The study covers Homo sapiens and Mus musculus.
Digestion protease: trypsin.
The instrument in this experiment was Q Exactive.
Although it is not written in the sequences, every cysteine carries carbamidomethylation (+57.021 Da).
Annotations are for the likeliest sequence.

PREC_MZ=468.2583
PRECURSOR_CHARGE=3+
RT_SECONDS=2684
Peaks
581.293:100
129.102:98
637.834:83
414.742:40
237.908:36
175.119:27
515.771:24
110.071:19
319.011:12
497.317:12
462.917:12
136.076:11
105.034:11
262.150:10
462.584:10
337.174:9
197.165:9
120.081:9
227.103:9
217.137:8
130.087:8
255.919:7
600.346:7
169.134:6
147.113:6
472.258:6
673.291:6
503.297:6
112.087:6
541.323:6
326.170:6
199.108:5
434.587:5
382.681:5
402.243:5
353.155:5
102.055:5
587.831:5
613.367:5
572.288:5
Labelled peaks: 175.119 y1, 402.243 y3, 414.742 y7++, 472.258 y8++, 515.771 y9++, 581.293 y10++, 637.834 y11++, 541.323 y4-NH3, 572.288 y10-H2O++, 462.584 p-NH3+++, 112.087 immonium R-NH3, 462.917 p-NH3+++ isotope
ID: KLMSDNGVRVQR
Probability correct: 99%
PTMs: none
Elemental formula: C57H103N21O18S
Calculated mass: 1401.7511 Da
Matched intensity: 49%
Cleavages seen: 7 of 11
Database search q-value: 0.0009
Measured neutral mass: 1401.753 Da